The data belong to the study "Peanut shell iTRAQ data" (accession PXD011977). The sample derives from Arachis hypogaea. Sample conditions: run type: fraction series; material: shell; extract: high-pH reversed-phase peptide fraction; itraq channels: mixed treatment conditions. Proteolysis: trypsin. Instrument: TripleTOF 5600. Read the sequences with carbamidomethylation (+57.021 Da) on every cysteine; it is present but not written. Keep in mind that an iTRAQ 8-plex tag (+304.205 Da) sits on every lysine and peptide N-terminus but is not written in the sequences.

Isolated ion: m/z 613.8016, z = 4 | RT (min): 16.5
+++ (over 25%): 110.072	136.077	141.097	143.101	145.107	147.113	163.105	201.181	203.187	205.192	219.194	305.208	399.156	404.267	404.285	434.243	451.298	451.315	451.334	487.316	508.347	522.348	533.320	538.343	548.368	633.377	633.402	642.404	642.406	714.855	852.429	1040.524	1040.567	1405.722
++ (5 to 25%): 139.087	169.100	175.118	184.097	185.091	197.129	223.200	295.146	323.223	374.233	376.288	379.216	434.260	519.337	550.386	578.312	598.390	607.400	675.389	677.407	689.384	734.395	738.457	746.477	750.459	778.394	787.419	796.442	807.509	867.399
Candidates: {"VEFGDATTTADPADDPTIRR": "90%"}
Formula: C97[13C]7H166N29[15N]O38; Error: -16.8 ppm; Share of listed intensity explained: 17%; From protein: Pyrophosphate--fructose 6-phosphate 1-phosphotransferase subunit alpha (PFP-ALPHA, A0A445B0R4); Position in protein: 71-90; Residues whose order the peaks leave open: F3-D5, A6-T7, T8-D11, P12-D14, P16-R19
Interpreted peaks:
175.118	y1
376.288	a1
379.216	y6^2
404.285	b1
533.320	b2
642.404	y5
714.855	y13^2
852.429	b5
1040.567	y9